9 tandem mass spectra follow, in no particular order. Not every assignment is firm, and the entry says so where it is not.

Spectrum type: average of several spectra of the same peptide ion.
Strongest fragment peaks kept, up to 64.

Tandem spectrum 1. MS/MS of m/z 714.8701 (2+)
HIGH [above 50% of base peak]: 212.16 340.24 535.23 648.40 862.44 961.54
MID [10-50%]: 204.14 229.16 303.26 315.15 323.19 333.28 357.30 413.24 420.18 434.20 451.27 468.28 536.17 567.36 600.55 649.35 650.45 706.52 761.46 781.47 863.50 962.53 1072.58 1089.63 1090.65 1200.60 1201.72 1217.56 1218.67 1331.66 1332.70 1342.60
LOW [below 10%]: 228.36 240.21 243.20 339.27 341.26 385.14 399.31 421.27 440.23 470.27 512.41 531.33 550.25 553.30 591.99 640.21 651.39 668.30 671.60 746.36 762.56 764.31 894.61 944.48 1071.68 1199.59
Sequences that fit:
* PNQQVTIIDSEGK (confident)
Explained intensity: 79% | Organism: Escherichia coli
Marked peaks: {"y_2": 204.14, "y_3": 333.28, "y_4": 420.18, "y_5": 535.23, "y_6": 648.40, "y_7": 761.46, "y_8": 862.44, "y_9": 961.54, "y_10": 1089.63, "y_11": 1217.56, "y_12": 1331.66, "b_2": 212.16, "b_3": 340.24, "b_4": 468.28, "b_5": 567.36, "b_6": 668.30, "b_7": 781.47, "b_8": 894.61, "y_3-18": 315.15, "y_9-17": 944.48, "y_10-18": 1071.68, "y_10-17": 1072.58, "y_11-18": 1199.59, "y_11-17": 1200.60, "b_3-17": 323.19, "b_4-17": 451.27, "b_5-17": 550.25, "b_7-17": 764.31, "a_4": 440.23, "y_4 M+1": 421.27, "y_5 M+1": 536.17, "y_6 M+1": 649.35, "y_7 M+1": 762.56, "y_8 M+1": 863.50, "y_9 M+1": 962.53, "y_10 M+1": 1090.65, "y_11-17 M+1": 1201.72, "y_11 M+1": 1218.67, "y_12 M+1": 1332.70}

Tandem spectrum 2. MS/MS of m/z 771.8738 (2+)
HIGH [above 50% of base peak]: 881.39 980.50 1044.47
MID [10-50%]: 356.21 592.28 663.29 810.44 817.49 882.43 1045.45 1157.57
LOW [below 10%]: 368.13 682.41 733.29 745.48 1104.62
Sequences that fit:
* LGSQIYAM[+15.9949]AGMQTR (fairly confident)
Explained intensity: 87% | Organism: Escherichia coli
Marked peaks: {"y_5": 592.28, "y_6": 663.29, "y_7": 810.44, "y_8": 881.39, "y_9": 1044.47, "y_10": 1157.57, "b_7": 733.29, "b_4-18": 368.13, "a_10": 980.50, "y_8 M+1": 882.43, "y_9 M+1": 1045.45}

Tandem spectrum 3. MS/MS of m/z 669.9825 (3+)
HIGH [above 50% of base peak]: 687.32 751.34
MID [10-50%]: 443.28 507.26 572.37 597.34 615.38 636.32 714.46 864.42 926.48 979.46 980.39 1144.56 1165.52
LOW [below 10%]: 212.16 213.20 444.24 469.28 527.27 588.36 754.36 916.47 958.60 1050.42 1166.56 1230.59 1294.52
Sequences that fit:
* FAPSLVVEDADIDEGM[+15.9949]QR (confident)
Explained intensity: 76% | Organism: Escherichia coli
Marked peaks: {"y_4": 507.26, "y_5": 636.32, "y_6": 751.34, "y_7": 864.42, "y_8": 979.46, "y_9": 1050.42, "y_10": 1165.52, "y_11": 1294.52, "b_6": 615.38, "b_7": 714.46, "b_9": 958.60, "b_11": 1144.56, "b_13(2+)": 687.32, "b_6-18": 597.34, "y_8 M+1": 980.39, "y_10 M+1": 1166.56}

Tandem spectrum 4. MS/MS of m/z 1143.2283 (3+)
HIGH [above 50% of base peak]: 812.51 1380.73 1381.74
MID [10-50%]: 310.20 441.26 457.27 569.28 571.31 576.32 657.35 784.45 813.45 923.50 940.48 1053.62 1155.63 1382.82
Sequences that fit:
* AFLDEVDQLSQQNISMDLPETLQSQAML[+6.0201]EK (tentative)
Marked peaks: {"y_7": 812.51, "y_8": 940.48, "y_9": 1053.62, "y_12": 1380.73, "y_20(2+)": 1155.63, "b_5": 576.32, "y_8-17": 923.50, "b_6-18": 657.35, "y_7 M+1": 813.45, "y_12 M+1": 1381.74}

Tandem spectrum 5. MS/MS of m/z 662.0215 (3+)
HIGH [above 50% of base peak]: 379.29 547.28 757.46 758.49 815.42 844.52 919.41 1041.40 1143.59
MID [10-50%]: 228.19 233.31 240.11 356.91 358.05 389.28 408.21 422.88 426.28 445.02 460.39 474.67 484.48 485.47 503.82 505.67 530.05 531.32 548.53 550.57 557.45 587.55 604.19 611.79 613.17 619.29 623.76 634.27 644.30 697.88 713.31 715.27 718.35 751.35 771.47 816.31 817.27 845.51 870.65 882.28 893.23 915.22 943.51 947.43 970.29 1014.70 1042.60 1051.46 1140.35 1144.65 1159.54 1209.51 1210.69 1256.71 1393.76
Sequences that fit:
* FGN[+0.9840]AVTHLEAVSPLSTLAR (confident)
Explained intensity: 47% | Organism: Escherichia coli
Marked peaks: {"y_4": 460.39, "y_5": 547.28, "y_7": 757.46, "y_7(2+)": 379.29, "y_8": 844.52, "y_8(2+)": 422.88, "y_9": 943.51, "y_10": 1014.70, "y_11": 1143.59, "y_12": 1256.71, "y_13": 1393.76, "y_13(2+)": 697.88, "y_18(2+)": 919.41, "y_18(3+)": 613.17, "b_9": 970.29, "b_10": 1041.40, "b_11": 1140.35, "y_2-18": 228.19, "b_12-18": 1209.51, "y_7 M+1": 758.49, "y_8 M+1": 845.51, "b_10 M+1": 1042.60, "y_11 M+1": 1144.65}

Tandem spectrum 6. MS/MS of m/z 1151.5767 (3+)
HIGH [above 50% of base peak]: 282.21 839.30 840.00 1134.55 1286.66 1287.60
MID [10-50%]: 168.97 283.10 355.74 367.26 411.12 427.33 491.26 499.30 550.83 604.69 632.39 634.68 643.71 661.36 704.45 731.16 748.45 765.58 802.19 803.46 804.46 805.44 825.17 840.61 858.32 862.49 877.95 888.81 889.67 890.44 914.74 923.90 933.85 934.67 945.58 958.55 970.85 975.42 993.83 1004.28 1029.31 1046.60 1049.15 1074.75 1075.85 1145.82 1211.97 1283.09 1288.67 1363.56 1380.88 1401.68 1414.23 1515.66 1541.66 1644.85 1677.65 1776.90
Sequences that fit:
* PALITMFDRPTFSAGAVYIDPDVNISGTSPSGR (fairly confident)
Explained intensity: 38% | Organism: Escherichia coli
Marked peaks: {"y_7": 661.36, "y_8": 748.45, "y_10": 975.42, "y_11": 1074.75, "y_13": 1286.66, "y_14": 1401.68, "y_17": 1776.90, "y_25(2+)": 1283.09, "b_2": 168.97, "b_3": 282.21, "b_15(2+)": 803.46, "y_10-17": 958.55, "b_24-18(2+)": 1287.60, "b_16(2+) or y_16(2+)": 839.30, "b_17(2+) or y_17(2+)": 888.81, "prec-18(3+)": 1145.82, "y_11 M+1": 1075.85}

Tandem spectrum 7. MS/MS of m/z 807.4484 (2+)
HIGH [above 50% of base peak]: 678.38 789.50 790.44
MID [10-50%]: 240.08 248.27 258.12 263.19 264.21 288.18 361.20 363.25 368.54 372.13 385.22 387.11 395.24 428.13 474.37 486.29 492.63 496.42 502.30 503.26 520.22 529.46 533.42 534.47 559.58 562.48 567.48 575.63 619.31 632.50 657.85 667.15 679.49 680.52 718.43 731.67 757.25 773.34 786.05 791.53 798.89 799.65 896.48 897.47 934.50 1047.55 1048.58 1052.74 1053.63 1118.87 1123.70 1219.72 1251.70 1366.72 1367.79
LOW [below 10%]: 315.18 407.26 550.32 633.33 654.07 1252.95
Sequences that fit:
* KL[+6.0201]DQAGVSEL[+6.0201]ATNQK (confident)
Explained intensity: 21% | Organism: Escherichia coli
Marked peaks: {"y_8": 896.48, "y_11": 1123.70, "y_12": 1251.70, "y_13": 1366.72, "b_2": 248.27, "b_3": 363.25, "b_6": 619.31, "b_7": 718.43, "b_9": 934.50, "y_2-17": 258.12, "b_4-17": 474.37, "b_5 or y_11(2+)": 562.48, "y_13 M+1": 1367.79}

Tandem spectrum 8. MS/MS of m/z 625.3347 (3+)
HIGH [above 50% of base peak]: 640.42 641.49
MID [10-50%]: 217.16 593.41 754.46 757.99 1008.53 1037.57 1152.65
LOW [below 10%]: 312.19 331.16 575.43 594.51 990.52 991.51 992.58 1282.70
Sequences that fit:
* L[+6.0201]MDKVEN[+0.9840]GNIILHTNR (leaning)
* L[+6.0201]MDKVENGN[+0.9840]IILHTNR (doubtful)
Organism: Escherichia coli
Marked peaks (first sequence): {"y_5": 640.42, "y_9": 1037.57, "y_10": 1152.65, "b_5": 593.41, "b_9": 1008.53, "b_5-18": 575.43, "b_9-18": 990.52, "b_5 M+1": 594.51}

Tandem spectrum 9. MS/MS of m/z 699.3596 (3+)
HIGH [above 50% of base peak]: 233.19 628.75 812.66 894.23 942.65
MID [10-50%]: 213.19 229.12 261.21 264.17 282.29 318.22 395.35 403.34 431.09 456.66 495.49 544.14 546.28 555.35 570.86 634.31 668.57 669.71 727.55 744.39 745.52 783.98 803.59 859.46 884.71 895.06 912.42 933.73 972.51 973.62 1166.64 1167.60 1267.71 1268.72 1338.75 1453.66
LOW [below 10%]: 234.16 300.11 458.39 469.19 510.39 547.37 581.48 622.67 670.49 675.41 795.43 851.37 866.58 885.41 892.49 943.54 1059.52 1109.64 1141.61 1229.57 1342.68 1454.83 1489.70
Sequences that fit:
* IVPYGIDATGHIDYADL[+6.0201]EK (confident)
Explained intensity: 62% | Organism: Escherichia coli
Marked peaks: {"y_3": 395.35, "y_4": 510.39, "y_5": 581.48, "y_6": 744.39, "y_7": 859.46, "y_8": 972.51, "y_9": 1109.64, "y_9(2+)": 555.35, "y_10": 1166.64, "y_11": 1267.71, "y_11(2+)": 634.31, "y_12": 1338.75, "y_13": 1453.66, "y_13(2+)": 727.55, "y_14(2+)": 783.98, "y_15(2+)": 812.66, "y_16(2+)": 894.23, "y_17(2+)": 942.65, "y_17(3+)": 628.75, "b_2": 213.19, "b_16(2+)": 851.37, "y_9-18(2+)": 546.28, "y_15-18(2+)": 803.59, "a_3": 282.29, "y_8 M+1": 973.62, "y_10 M+1": 1167.60, "y_11 M+1": 1268.72, "y_13 M+1": 1454.83}

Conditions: Sample species: Escherichia coli. The experiment used HCD for fragmentation. MS2 resolution: low (0.5 m/z tolerance).